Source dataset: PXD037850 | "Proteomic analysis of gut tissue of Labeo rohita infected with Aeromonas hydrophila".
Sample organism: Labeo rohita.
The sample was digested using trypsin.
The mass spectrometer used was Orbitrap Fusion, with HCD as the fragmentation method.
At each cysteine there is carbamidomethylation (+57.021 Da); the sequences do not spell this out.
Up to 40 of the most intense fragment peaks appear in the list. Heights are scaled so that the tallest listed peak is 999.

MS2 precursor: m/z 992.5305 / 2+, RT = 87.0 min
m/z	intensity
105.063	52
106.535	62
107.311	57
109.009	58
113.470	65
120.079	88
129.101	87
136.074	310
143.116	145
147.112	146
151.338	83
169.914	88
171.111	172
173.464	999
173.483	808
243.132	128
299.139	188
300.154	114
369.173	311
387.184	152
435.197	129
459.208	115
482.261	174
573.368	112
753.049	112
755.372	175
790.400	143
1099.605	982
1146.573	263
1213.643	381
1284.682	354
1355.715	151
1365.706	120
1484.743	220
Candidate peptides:
1. AVESIEAANPGLQMLDVVK: high
Modified residues: none; Theoretical neutral mass: 1983.0347 Da; Cleavages seen: 9 of 18; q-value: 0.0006; Neutral mass: 1983.046 Da; Order not shown by the fragments: A1-V2, P10-V18
Fragment matches:
mz,ion
147.11,y1
1099.61,y10
1213.64,y11
1284.68,y12
1355.72,y13
1484.74,y14
171.11,b2
300.15,b3
387.18,b4
129.10,y1-18
369.17,b4-18
482.26,b5-18
143.12,a2
243.13,IE internal
459.21,ESIE internal